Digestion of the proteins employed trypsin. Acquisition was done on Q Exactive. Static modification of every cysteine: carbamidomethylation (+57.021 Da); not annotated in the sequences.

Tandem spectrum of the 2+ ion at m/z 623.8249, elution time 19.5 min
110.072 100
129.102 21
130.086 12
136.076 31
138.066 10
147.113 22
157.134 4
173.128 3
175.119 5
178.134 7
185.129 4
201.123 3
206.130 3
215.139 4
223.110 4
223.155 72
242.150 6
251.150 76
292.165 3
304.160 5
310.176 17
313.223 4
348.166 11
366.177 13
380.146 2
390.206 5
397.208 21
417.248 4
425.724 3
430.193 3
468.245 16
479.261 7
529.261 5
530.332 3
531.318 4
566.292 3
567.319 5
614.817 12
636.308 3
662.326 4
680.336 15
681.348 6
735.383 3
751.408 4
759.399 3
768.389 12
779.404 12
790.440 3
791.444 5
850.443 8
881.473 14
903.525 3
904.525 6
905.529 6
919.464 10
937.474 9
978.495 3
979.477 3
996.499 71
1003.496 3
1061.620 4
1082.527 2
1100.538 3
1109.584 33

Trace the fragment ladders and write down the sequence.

The neutral mass calculated from the precursor m/z 623.8249 and charge 2+ is 1245.635 Da.

y ladder, read from the C-terminal end, beginning with water plus a proton (19.018):
y1 147.113: +128.095 = K
y2 310.176: +163.063 = Y
y3 397.208: +87.032 = S
y4 468.245: +71.037 = A
y5 567.319: +99.074 = V
y7 768.389: +201.070 = a mass that would fit N + S
y8 881.473: +113.084 = L/I
y9 996.499: +115.026 = D
y10 1109.584: +113.085 = L/I
Gap between the last y ion and the whole peptide (MH+): 137.06 = H

b series | from N-terminus | start H+ (1.007):
b2 251.150: +250.143 = a mass that would fit H + L/I
b3 366.177: +115.027 = D
b4 479.261: +113.084 = L/I
b5 566.292: +87.031 = S
b6 680.336: +114.044 = N
b7 779.404: +99.068 = V
b8 850.443: +71.039 = A
b9 937.474: +87.031 = S
b10 1100.538: +163.064 = Y
Subtracting water and the last b ion from MH+: 128.09 = K

The spectrum is assigned to HLDLSNVASYK, calculated mass 1245.635 Da. These steps cannot tell L from I.

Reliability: high
Identified fragments: 147.113 is y1 +K, 310.176 is y2 +Y, 397.208 is y3 +S, 468.245 is y4 +A, 567.319 is y5 +V, 768.389 is y7 +SN, 881.473 is y8 +L, 996.499 is y9 +D, 1109.584 is y10 +L, 251.150 is b2 +HL, 366.177 is b3 +D, 479.261 is b4 +L, 566.292 is b5 +S, 680.336 is b6 +N, 779.404 is b7 +V, 390.206 is b7++, 850.443 is b8 +A, 425.724 is b8++, 937.474 is b9 +S, 1100.538 is b10 +Y, 129.102 is y1-H2O, 130.086 is y1-NH3, 292.165 is y2-H2O, 978.495 is y9-H2O, 979.477 is y9-NH3, 348.166 is b3-H2O, 662.326 is b6-H2O, 919.464 is b9-H2O, 1082.527 is b10-H2O, 223.155 is a2, 751.408 is a7, 614.817 is p-H2O++, 173.128 is internal LS-CO, 201.123 is internal LS, 430.193 is internal DLSN, 110.072 is immonium H, 136.076 is immonium Y